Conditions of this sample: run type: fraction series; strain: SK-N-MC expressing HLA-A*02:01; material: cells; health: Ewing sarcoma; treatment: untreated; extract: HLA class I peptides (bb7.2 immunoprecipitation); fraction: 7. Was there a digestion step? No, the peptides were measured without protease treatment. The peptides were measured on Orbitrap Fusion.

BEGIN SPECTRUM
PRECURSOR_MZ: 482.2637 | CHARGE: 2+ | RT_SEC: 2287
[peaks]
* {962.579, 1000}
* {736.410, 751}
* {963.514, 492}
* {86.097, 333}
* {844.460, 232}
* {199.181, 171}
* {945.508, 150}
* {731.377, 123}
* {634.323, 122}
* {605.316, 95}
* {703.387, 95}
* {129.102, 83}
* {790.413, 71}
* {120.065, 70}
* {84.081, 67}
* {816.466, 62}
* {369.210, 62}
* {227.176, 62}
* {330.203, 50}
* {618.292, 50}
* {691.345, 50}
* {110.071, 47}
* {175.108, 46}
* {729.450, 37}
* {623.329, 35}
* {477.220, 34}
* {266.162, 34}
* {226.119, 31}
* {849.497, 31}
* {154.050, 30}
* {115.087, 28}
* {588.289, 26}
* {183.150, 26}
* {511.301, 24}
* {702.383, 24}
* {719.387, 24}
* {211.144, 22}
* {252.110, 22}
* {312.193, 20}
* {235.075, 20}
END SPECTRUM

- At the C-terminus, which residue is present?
  Threonine, i.e. T.

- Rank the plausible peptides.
  SM[+15.9949]SKALPLT
Reliability: confident, 98%

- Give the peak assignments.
  parent = 963.514 | L/I immonium = 86.097 | b(8) = 844.460 | b(7) = 731.377 | b(6) = 634.323 | y(1) = 120.065 | K-17 immonium = 84.081 | a(8) = 816.466 | y(3) = 330.203 | y(7) = 729.450 | y(3)-18 = 312.193 | b(2) = 235.075

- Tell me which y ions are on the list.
  y1, y3 and y7.

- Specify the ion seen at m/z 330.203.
  Assignment for m/z 330.203: y(3), i.e. the last 3 residues (PLT), charge 1+.

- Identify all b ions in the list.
  b2, b6, b7 and b8.